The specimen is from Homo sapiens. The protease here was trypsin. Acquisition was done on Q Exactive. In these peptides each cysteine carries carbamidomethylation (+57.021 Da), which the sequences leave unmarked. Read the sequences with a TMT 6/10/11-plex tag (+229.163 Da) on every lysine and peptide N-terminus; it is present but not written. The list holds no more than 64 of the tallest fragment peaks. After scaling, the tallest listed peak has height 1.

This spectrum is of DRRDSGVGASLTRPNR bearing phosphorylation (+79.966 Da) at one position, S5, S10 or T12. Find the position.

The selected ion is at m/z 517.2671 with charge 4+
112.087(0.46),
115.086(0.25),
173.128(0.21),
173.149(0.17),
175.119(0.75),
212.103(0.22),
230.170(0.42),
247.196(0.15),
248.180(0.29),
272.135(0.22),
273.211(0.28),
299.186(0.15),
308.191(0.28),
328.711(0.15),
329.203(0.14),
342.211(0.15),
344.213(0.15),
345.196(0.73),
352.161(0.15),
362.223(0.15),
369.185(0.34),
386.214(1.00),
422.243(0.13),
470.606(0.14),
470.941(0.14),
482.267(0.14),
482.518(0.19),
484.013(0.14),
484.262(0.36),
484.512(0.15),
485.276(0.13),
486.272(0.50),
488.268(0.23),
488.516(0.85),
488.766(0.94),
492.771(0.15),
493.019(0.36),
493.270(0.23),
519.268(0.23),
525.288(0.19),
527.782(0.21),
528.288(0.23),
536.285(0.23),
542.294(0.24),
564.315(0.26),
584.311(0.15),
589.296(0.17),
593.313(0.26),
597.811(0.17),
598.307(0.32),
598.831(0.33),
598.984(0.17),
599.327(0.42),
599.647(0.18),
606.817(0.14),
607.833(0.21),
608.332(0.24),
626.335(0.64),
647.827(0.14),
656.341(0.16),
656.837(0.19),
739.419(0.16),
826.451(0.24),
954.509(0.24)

What is seen for y7++ at 422.243, y9++ at 486.272 and y11++ at 564.315 fits S5 and does not fit S10. Agreement with y7++ at 422.243, y9++ at 486.272 and y11++ at 564.315 is found for S5 but not for T12. The modification sits at S5, so the peptide is DRRDS[Phospho]GVGASLTRPNR.

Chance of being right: 99%
Ion assignments: 112.087 imm(R-NH3), 175.119 y1+, 230.170 tag ion, 272.135 y2-NH3+, 329.203 b3++, 345.196 b1+, 369.185 y3-NH3+, 386.214 y3+, 422.243 y7++, 486.272 y9++, 492.771 p-H3PO4++++, 525.288 y4-NH3+, 527.782 b8-H3PO4++, 528.288 b8-H3PO4++ isotope, 564.315 y11++, 598.831 y12-H3PO4++, 606.817 b10-H3PO4++, 626.335 y5-NH3+, 656.341 y13-H3PO4++, 656.837 y13-H3PO4++ isotope, 739.419 y6-NH3+, 826.451 y7-NH3+, 954.509 y9-NH3+